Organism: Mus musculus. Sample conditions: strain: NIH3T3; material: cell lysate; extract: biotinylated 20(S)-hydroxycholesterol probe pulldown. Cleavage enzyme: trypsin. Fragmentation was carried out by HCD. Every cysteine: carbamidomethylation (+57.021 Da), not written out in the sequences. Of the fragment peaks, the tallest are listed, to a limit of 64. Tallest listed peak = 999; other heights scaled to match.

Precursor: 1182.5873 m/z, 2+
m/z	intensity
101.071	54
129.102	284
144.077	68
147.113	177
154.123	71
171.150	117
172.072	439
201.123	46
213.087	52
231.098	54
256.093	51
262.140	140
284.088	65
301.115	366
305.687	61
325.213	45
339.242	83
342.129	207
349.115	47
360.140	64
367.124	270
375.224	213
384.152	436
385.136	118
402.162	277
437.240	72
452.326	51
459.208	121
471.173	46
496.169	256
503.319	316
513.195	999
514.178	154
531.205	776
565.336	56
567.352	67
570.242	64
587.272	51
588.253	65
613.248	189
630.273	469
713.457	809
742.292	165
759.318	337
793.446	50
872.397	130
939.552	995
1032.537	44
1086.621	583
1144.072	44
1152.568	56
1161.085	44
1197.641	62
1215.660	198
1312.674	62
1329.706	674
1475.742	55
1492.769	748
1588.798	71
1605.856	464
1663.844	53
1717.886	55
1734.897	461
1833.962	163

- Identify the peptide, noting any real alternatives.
  [Carbamyl]-QETEVELYNEFPEPIKLDK
Confidence in the match: 90%
Other candidates: none close

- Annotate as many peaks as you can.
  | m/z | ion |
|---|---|
| 101.071 | imm(Q) |
| 129.102 | y(1)-18 |
| 144.077 | a(1) |
| 147.113 | y(1) |
| 172.072 | b(1) |
| 213.087 | internal ET-18 |
| 231.098 | internal ET |
| 262.140 | y(2) |
| 284.088 | b(2)-17 |
| 301.115 | b(2) |
| 339.242 | internal PIK |
| 342.129 | internal ETE-18 |
| 360.140 | internal ETE |
| 375.224 | y(3) |
| 384.152 | b(3)-18 |
| 385.136 | b(3)-17 |
| 402.162 | b(3) |
| 437.240 | internal PEPI |
| 452.326 | internal PIKL |
| 459.208 | internal ETEV |
| 503.319 | y(4) |
| 513.195 | b(4)-18 |
| 514.178 | b(4)-17 |
| 531.205 | b(4) |
| 565.336 | internal PEPIK |
| 567.352 | internal PIKLD |
| 613.248 | b(5)-17 |
| 630.273 | b(5) |
| 713.457 | y(6) |
| 742.292 | b(6)-17 |
| 759.318 | b(6) |
| 872.397 | b(7) |
| 939.552 | y(8) |
| 1032.537 | y(17)^2 |
| 1086.621 | y(9) |
| 1215.660 | y(10) |
| 1312.674 | y(11)-17 |
| 1329.706 | y(11) |
| 1475.742 | y(12)-17 |
| 1492.769 | y(12) |
| 1605.856 | y(13) |
| 1717.886 | y(14)-17 |
| 1734.897 | y(14) |
| 1833.962 | y(15) |